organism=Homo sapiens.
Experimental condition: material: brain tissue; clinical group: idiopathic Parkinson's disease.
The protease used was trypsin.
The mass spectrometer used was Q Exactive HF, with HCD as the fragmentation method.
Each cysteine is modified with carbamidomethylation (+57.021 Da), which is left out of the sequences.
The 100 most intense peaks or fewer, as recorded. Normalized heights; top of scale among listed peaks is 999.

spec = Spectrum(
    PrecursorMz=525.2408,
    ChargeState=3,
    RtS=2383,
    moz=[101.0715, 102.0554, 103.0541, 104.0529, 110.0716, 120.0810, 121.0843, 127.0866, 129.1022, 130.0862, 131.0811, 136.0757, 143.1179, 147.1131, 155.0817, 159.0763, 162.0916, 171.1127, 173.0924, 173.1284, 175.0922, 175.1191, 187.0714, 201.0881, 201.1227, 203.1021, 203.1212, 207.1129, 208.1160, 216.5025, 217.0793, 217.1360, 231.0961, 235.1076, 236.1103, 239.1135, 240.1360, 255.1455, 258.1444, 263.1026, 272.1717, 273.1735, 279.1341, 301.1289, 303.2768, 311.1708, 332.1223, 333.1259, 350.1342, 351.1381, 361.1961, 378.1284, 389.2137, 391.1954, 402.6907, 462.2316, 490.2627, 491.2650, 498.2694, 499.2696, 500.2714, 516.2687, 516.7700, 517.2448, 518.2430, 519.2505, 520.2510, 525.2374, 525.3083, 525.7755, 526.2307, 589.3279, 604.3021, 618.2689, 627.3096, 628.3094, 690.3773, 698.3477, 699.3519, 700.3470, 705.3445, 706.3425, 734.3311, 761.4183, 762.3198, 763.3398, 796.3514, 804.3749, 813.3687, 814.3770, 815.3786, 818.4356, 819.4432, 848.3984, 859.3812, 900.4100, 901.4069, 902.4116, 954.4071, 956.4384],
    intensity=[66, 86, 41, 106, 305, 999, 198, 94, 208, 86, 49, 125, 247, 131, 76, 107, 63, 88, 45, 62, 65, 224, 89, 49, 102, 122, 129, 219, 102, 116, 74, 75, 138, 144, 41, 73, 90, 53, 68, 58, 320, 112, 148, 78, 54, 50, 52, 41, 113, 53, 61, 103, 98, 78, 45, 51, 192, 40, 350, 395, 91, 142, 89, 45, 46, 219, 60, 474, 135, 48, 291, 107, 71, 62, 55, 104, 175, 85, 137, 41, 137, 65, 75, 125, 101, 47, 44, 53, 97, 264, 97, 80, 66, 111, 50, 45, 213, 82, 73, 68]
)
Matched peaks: 102.0554 E immonium; 104.0529 M immonium; 110.0716 H immonium; 136.0757 Y immonium; 175.1191 y1; 203.1212 a2; 391.1954 y3; 462.2316 y4; 519.2505 y5; 520.2510 y5 iso1; 525.2374 precursor³⁺; 618.2689 b5; 859.3812 y9; 956.4384 y10
Peptide: MVYHSPPGGEGASER (0.90)
Modifications: none; Theoretical neutral mass: 1572.6991 Da; Bonds covered: 6 of 14; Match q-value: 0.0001; Protein: Ankyrin-3 (ANK3, Q12955); Location: 2252-2266; Neutral mass: 1572.701 Da; Residues whose order the peaks leave open: M1-S5, P7-E10, S13-E14